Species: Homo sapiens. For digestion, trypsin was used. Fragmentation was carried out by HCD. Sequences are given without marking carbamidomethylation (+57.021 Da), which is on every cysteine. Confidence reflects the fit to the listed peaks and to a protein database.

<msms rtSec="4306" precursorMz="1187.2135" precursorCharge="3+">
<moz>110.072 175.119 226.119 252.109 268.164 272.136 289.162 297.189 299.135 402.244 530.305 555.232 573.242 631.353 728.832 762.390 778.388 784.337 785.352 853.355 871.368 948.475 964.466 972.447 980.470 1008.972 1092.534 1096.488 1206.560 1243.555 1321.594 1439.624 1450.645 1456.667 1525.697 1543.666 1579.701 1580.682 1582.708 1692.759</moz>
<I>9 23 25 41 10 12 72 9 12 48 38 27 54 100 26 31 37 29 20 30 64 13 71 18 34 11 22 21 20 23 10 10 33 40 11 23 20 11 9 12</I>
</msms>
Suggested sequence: HNSFSPNSPQFNVSGPGLLEEDNQWM(ox)TQINR
Reliability: 99%
Mods: oxidation on M26
Elemental formula: C153H227N45O52S
Calculated mass: 3558.6222 Da
Error: -1.0 ppm
Bond coverage: 22 of 30
Source protein: N-terminal EF-hand calcium-binding protein 1 (NECAB1, Q8N987)
Observed mass: 3558.619 Da
Peak identities: 631.353 = y5; 289.162 = y2; 964.466 = y7; 871.368 = b8; 573.242 = b5; 402.244 = y3; 252.109 = b2; 1456.667 = b13; 530.305 = y4; 778.388 = y6; 980.470 = y16 2+; 1450.645 = y11; 853.355 = b8-H2O; 784.337 = b7; 555.232 = b5-H2O; 728.832 = b13 2+; 226.119 = PQ internal; 1243.555 = b11; 1543.666 = b14; 175.119 = y1; 1092.534 = y8; 1096.488 = b10; 1206.560 = y9; 1579.701 = y12; 272.136 = y2-NH3; 299.135 = SPN internal; 1692.759 = y13; 1008.972 = y17 2+; 1525.697 = b14-H2O; 1439.624 = b13-NH3; 268.164 = PGL internal; 1321.594 = y10; 1582.708 = b15-H2O; 110.072 = H immonium